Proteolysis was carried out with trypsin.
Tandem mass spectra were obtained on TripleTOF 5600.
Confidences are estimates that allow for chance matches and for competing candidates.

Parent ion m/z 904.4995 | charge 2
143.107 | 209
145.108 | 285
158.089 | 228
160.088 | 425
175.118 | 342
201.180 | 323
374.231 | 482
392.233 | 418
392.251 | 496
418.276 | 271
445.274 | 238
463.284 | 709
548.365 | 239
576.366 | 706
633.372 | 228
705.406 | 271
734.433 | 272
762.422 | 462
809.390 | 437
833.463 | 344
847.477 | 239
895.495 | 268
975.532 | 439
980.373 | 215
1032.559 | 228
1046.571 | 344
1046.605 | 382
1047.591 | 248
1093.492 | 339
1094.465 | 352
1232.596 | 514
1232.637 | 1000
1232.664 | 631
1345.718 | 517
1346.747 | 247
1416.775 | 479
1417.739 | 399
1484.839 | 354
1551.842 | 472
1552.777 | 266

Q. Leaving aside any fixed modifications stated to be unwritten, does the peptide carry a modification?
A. Yes. Modification(s): an iTRAQ 8-plex tag on the N-terminus.

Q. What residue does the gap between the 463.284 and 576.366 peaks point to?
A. For a gap of 113.082, the match is leucine or isoleucine (L/I), with residue mass 113.084.

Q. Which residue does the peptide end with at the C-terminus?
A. The residue is arginine (R).

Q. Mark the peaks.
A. y1 175.118, y6 705.406, y8 847.477, y10 975.532, y11 1046.571, y13 1232.637, y14 1345.718, y15 1416.775, b2 463.284, b3 576.366, b5 762.422, b6 833.463, b9 1032.559, b2-H2O 445.274, a3 548.365, a5 734.433, prec-H2O++ 895.495

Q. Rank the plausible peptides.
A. (itraq8)-SALGEAAGAAGFNVLR
Certainty: 99%

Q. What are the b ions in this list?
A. b2, b3, b5, b6 and b9.

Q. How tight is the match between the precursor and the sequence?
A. From the calculated m/z, 904.5020, an error of -2.8 ppm follows.